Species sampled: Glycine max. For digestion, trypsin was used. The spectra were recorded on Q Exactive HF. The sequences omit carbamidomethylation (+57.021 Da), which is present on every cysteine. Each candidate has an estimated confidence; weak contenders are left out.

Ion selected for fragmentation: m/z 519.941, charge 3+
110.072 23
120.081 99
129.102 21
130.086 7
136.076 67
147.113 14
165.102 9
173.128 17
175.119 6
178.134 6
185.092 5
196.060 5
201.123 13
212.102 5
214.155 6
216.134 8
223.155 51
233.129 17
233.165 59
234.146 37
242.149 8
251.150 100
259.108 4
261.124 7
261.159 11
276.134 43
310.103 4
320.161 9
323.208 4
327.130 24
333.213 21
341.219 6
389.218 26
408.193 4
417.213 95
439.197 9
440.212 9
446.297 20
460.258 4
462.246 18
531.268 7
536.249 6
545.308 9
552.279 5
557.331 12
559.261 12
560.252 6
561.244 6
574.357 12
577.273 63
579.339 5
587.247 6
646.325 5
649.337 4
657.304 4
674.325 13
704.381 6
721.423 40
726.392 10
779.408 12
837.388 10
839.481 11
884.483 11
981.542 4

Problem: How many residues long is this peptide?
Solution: Number of residues: 13.

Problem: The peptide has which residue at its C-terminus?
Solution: Lysine, i.e. K.

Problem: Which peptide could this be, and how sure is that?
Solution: HLPNDPYFQLVSK (99%)

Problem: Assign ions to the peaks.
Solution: immonium H at 110.072, immonium F at 120.081, y1-H2O at 129.102, y1-NH3 at 130.086, immonium Y at 136.076, y1 at 147.113, internal-PN at 212.102, internal-QL-CO at 214.155, y2-H2O at 216.134, a2 at 223.155, internal-PY-CO at 233.129, y2 at 234.146, internal-QL at 242.149, b2 at 251.150, internal-PY at 261.124, internal-FQ at 276.134, internal-PND at 327.130, y3 at 333.213, internal-QLV at 341.219, internal-FQL at 389.218, internal-PYF at 408.193, internal-YFQ at 439.197, internal-LPND at 440.212, y4 at 446.297, b4 at 462.246, internal-PYFQ at 536.249, internal-YFQL at 552.279, y5-NH3 at 557.331, b5-H2O at 559.261, b5-NH3 at 560.252, y5 at 574.357, b5 at 577.273, internal-PNDPY at 587.247, internal-PYFQL at 649.337, b6-NH3 at 657.304, b6 at 674.325, y6 at 721.423, parent++ at 779.408, b7 at 837.388, y7 at 884.483, y8 at 981.542

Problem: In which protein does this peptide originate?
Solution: Citrate synthase (LOC100499624, I1MJI9), residues 374 to 386; it is shared, with other genes numbering 2.